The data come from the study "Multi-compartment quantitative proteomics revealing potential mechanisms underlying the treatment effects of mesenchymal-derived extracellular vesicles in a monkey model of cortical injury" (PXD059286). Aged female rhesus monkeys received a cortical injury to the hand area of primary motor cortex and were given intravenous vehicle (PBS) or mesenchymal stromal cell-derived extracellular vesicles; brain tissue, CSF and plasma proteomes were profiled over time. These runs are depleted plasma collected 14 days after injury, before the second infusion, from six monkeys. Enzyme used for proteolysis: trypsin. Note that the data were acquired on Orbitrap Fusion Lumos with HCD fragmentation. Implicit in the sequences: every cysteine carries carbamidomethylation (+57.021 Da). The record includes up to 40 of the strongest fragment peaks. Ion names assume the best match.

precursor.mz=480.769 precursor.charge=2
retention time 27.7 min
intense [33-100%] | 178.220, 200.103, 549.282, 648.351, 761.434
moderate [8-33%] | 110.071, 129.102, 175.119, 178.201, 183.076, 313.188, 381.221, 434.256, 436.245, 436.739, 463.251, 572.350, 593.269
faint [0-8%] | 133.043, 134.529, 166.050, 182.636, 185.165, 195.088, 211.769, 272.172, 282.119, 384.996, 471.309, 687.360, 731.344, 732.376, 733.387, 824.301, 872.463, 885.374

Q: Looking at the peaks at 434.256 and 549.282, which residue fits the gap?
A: Here the gap is 115.026, a match for aspartate (D) with its residue mass of 115.027.

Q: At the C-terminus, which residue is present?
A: R, that is, arginine.

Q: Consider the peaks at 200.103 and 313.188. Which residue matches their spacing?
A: That is a gap of 113.085, so it matches leucine or isoleucine (L/I) (residue mass 113.084).

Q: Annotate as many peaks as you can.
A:
  175.119 y1
  434.256 y3
  549.282 y4
  648.351 y5
  761.434 y6
  381.221 y6^2
  200.103 b2
  313.188 b3
  872.463 y7-NH3
  436.245 y7-H2O^2
  436.739 y7-NH3^2
  183.076 b2-NH3

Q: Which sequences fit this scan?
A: AQLVDMKR
Assignment confidence: 99%

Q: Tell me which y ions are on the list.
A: y1, y3, y4, y5 and y6.